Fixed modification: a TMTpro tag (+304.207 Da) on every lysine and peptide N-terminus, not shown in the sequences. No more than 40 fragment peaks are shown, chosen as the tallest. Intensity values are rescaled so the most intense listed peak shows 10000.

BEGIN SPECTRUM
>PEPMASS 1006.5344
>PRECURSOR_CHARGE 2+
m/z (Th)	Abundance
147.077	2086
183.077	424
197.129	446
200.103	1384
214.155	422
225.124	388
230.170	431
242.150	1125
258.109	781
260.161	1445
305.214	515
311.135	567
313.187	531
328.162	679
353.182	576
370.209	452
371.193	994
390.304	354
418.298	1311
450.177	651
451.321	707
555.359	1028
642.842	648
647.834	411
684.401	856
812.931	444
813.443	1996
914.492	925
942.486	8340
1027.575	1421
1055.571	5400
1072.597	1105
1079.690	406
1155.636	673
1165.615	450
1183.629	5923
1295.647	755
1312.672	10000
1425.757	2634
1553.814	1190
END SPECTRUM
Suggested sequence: LHEEEIQELQAQIQ (confident)
Elemental formula: C81[13C]7H143N21[15N]2O30
Error: -0.2 ppm
Bonds covered: 13 of 13
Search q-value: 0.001
Organism: Homo sapiens
Neutral mass: 2011.054 Da
Termini: one end was not made by the enzyme
Order not shown by the fragments: none
Peaks accounted for: 147.077 [y1], 200.103 [internal QA], 242.150 [y2-H2O], 258.109 [internal QE], 260.161 [y2], 305.214 [intact tag], 313.187 [internal LQA], 328.162 [internal QAQ], 370.209 [y3-H2O], 371.193 [y3-NH3], 390.304 [a1], 418.298 [b1], 555.359 [b2], 647.834 [b8-H2O 2+], 684.401 [b3], 812.931 [b11 2+], 813.443 [b4], 914.492 [a5], 942.486 [b5], 1027.575 [a6], 1055.571 [b6], 1155.636 [a7], 1165.615 [b7-H2O], 1183.629 [b7], 1295.647 [b8-NH3], 1312.672 [b8], 1425.757 [b9], 1553.814 [b10]

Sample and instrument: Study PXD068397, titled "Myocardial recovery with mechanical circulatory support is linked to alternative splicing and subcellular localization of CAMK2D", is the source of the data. This sample is of Homo sapiens origin. Proteins were digested with trypsin. Instrument | Q Exactive HF-X. The peak lists were processed by MaxQuant, which moves fragments of known charge to their 1+ m/z.